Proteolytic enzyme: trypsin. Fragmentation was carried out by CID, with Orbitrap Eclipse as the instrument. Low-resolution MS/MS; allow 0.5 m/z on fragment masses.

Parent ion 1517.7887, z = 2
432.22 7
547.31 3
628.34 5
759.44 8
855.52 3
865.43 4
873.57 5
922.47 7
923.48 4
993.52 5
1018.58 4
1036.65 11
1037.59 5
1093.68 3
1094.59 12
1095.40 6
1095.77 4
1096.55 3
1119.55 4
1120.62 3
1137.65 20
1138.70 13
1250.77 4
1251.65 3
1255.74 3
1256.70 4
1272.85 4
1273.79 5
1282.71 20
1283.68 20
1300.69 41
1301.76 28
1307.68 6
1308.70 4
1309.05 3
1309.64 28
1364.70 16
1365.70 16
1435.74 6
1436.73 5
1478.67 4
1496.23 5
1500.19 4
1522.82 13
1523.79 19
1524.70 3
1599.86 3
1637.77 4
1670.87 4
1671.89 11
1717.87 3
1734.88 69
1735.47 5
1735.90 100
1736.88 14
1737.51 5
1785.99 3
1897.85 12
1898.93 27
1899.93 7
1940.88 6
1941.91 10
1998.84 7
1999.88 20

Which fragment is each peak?
- 432.22: y4
- 547.31: y5 +D
- 759.44: y7 +VI
- 922.47: y8 +Y
- 993.52: y9 +A
- 1094.59: y10 +T
- 1250.77: y12 +GV
- 1307.68: y13 +G
- 1364.70: y14 +G
- 1435.74: y15 +A
- 1522.82: y16 +S
- 1637.77: y17 +D
- 1734.88: y18 +P
- 1897.85: y19 +Y
- 1998.84: y20 +T
- 1309.05: y26^2+
- 628.34: b3 +[+304.2071]-LPL
- 873.57: b6 +SGT
- 1036.65: b7 +Y
- 1137.65: b8 +T
- 1300.69: b9 +Y
- 1599.86: b12 +PDS
- 1670.87: b13 +A
- 1940.88: b17
- 1717.87: y18-NH3
- 855.52: b6-H2O
- 1018.58: b7-H2O
- 1119.55: b8-H2O
- 1282.71: b9-H2O
- 1272.85: a9
- 923.48: y8 13C
- 1037.59: b7 13C
- 1095.40: y10 13C
- 1138.70: b8 13C
- 1251.65: y12 13C
- 1283.68: b9-H2O 13C
- 1301.76: b9 13C
- 1308.70: y13 13C
- 1365.70: y14 13C
- 1436.73: y15 13C

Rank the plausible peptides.
[+304.2071]-LPLSGTYTYPDSAGGGVTAYVIDTGVR
ID confidence: very strong

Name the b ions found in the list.
b3, b6, b7, b8, b9, b12, b13 and b17.

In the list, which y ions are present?
y4, y5, y7, y8, y9, y10, y12, y13, y14, y15, y16, y17, y18, y19, y20 and y26.

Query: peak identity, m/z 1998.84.
m/z 1998.84 is due to y20, that is, the last 20 residues (TYPDSAGGGVTAYVIDTGVR), charge 1+.